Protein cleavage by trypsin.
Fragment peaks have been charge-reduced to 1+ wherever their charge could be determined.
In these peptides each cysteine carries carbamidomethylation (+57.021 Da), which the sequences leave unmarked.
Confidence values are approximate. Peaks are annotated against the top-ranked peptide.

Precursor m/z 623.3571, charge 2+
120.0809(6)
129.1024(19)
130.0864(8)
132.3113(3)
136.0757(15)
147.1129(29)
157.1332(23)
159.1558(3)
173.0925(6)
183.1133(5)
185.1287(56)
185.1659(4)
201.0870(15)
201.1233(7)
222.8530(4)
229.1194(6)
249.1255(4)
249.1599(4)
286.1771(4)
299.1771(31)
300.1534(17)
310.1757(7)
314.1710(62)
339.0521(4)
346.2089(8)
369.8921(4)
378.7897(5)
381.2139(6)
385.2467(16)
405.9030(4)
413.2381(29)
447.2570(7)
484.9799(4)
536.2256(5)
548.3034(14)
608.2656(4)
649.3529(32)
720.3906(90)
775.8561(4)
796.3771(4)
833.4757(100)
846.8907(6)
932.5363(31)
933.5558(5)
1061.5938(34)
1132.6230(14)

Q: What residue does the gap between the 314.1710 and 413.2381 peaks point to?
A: A difference of 99.0671 is observed; it matches valine (V), residue mass 99.0684.

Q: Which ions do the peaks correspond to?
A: 129.1024 y1-H2O, 130.0864 y1-NH3, 147.1129 y1, 157.1332 a2, 173.0925 internal AT, 185.1287 b2, 201.0870 internal AE, 201.1233 y2-NH3, 229.1194 internal EV, 286.1771 a3, 300.1534 internal AEV, 314.1710 b3, 346.2089 y3, 385.2467 a4, 413.2381 b4, 447.2570 y4, 548.3034 y5, 649.3529 y6, 720.3906 y7, 833.4757 y8, 932.5363 y9, 1061.5938 y10, 1132.6230 y11

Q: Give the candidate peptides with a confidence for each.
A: IAEVIATTTQAK
Match confidence: 99%

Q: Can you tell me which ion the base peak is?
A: m/z 833.4757 corresponds to y8, i.e. the last 8 residues (IATTTQAK), charge 1+.

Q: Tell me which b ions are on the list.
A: b2, b3 and b4.

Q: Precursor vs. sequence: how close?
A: Computed m/z 623.3561, giving +1.6 ppm error.